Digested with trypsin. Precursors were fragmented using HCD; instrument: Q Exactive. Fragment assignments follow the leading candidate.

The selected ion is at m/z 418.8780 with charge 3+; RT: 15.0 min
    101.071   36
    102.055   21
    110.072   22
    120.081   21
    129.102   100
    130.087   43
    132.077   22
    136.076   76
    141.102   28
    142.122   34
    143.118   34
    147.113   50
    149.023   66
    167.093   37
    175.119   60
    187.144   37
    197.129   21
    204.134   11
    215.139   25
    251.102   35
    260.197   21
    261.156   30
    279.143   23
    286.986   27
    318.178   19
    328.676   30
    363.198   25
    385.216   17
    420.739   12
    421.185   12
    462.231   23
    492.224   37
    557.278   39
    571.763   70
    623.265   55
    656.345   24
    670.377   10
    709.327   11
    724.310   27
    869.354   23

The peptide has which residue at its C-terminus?
Arginine, i.e. R.

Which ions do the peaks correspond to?
* 175.119 = y1
* 557.278 = y4
* 101.071 = imm(Q)
* 328.676 = y5^2
* 363.198 = y3
* 656.345 = y5
* 279.143 = y4^2
* 110.072 = imm(H)
* 385.216 = y6^2
* 420.739 = y7^2

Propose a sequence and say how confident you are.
{"NQGDALVH[Carbamidomethyl]STR": "highly likely, 90%"}

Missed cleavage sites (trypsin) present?
Count: 0.

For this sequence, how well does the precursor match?
That is an error of +0.7 ppm, since the calculated m/z is 418.8777.

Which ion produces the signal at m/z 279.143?
The signal at m/z 279.143 corresponds to y4^2, namely the last 4 residues (HSTR), charge 2+.

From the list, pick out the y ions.
y1, y3, y4, y5, y6 and y7.